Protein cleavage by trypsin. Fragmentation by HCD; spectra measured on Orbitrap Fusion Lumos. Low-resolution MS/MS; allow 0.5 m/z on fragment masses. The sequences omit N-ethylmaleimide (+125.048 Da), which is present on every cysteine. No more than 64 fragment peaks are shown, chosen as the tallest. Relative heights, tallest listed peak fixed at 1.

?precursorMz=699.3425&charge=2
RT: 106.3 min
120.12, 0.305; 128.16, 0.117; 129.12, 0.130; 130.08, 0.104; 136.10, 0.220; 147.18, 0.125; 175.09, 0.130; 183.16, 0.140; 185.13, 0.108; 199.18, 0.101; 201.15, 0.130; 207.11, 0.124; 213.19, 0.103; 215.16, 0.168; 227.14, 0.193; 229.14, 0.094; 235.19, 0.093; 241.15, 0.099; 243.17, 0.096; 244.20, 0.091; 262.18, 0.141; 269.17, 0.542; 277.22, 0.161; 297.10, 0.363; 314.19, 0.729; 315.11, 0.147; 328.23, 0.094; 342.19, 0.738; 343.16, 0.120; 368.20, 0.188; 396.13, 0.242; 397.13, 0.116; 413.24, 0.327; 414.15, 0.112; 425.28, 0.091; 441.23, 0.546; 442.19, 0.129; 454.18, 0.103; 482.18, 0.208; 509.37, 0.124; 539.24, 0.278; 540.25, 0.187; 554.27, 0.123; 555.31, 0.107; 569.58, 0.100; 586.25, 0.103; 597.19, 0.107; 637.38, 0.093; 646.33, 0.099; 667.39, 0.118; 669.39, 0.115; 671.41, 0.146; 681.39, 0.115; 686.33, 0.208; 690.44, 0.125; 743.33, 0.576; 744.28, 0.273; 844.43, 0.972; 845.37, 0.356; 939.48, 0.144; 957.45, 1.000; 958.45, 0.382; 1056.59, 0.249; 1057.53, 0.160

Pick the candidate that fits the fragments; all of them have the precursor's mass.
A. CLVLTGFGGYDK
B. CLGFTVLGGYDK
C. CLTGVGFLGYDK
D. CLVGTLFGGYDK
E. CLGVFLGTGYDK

A, sequence CLVLTGFGGYDK.

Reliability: 99%
Interpreted peaks: 147.18 [y(1)]; 262.18 [y(2)]; 425.28 [y(3)]; 482.18 [y(4)]; 539.24 [y(5)]; 686.33 [y(6)]; 743.33 [y(7)]; 844.43 [y(8)]; 957.45 [y(9)]; 1056.59 [y(10)]; 342.19 [b(2)]; 441.23 [b(3)]; 554.27 [b(4)]; 129.12 [y(1)-H2O]; 939.48 [y(9)-H2O]; 637.38 [b(5)-H2O]; 201.15 [a(1)]; 314.19 [a(2)]; 413.24 [a(3)]; 690.44 [p-H2O++]; 120.12 [Imm-F]; 136.10 [Imm-Y]; 442.19 [b(3) iso1]; 744.28 [y(7) iso1]; 845.37 [y(8) iso1]; 958.45 [y(9) iso1]; 1057.53 [y(10) iso1]